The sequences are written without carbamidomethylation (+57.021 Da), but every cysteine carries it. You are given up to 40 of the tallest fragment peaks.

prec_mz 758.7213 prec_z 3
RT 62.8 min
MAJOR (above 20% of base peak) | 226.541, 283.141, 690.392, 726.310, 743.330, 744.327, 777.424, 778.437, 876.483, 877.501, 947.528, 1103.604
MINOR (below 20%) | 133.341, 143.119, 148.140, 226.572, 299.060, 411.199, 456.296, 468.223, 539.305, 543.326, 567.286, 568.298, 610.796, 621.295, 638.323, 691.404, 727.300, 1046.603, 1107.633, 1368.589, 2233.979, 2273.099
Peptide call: SGNTNTSVPGQQGVAVSFSPIAR
Estimated confidence: probable, 90%
Mods: none
Calculated mass: 2273.1400 Da
Precursor error: +0.9 ppm
Matched intensity: 51%
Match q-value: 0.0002
Stretches of unproven order: S1-Q12, P20-R23
Peak assignments:
int(PGQ) 283.14
int(PGQQ) 411.20
y4 456.30
y5 543.33
int(PGQQGV) 567.29
y6 690.39
b8-H2O 743.33
b8-NH3 744.33
y7 777.42
y8 876.48
y9 947.53
y10 1046.60
y11 1103.60

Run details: Biological source: Fomitopsis pinicola. The protease here was trypsin. Instrument = Orbitrap Exploris 480.